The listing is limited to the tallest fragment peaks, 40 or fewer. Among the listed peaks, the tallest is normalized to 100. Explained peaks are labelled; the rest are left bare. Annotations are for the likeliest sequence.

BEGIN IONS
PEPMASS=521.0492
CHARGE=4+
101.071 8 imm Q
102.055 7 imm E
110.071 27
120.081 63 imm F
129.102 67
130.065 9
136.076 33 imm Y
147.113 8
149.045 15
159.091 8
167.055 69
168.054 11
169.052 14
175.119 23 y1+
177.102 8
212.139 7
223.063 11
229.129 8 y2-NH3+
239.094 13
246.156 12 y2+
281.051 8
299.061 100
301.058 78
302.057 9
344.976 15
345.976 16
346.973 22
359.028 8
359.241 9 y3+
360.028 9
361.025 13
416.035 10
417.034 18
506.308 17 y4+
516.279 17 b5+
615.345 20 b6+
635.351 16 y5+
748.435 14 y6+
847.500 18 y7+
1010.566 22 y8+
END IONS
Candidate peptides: {"KATSQVVAGTKYVIEFIAR": "99%"}
Elemental formula: C95H157N25O27
Calculated monoisotopic mass: 2080.1681 Da
Precursor mass error: -0.2 ppm
Matched intensity: 33%
Backbone bonds with an ion: 10 of 18
Observed mass: 2080.168 Da

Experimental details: Source organism: Rattus norvegicus. The sample: method: nanoLC-MS/MS, data-dependent acquisition, label-free. The peptides come from proteins digested with trypsin.